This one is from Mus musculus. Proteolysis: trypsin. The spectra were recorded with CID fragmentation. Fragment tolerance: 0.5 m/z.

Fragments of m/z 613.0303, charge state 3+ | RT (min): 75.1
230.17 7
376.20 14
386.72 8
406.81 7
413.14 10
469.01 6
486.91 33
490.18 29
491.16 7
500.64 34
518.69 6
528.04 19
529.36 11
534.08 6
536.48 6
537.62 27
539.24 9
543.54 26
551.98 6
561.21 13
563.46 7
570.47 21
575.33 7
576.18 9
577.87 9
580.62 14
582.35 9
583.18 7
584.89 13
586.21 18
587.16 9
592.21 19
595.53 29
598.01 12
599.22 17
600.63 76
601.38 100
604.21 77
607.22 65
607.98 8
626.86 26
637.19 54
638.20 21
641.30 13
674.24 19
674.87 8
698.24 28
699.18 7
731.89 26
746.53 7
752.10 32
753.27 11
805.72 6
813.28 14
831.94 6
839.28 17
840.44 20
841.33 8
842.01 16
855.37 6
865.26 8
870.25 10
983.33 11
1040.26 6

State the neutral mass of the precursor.
1836.069 Da, the result of (m/z minus 1.00728) times 3.

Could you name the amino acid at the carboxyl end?
Lysine, symbol K.

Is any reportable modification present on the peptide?
Yes, report a TMT 6/10/11-plex tag on the N-terminus, carbamidomethylation on C6 and a TMT 6/10/11-plex tag on K11.

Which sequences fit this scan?
1) [+229.1629]-RLSLLC[+57.0215]IDFNK[+229.1629] (0.99)

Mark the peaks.
376.20 y1, 490.18 y2, 637.19 y3, 752.10 y4, 865.26 y5, 586.21 b3, 406.81 b5++, 486.91 b6++, 543.54 b7++, 600.63 b8++, 674.24 b9++, 607.22 precursor-H2O+++, 491.16 y2 iso1, 638.20 y3 iso1, 753.27 y4 iso1

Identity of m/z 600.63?
m/z 600.63 corresponds to b8++, i.e. the first 8 residues (RLSLLCID), charge 2+.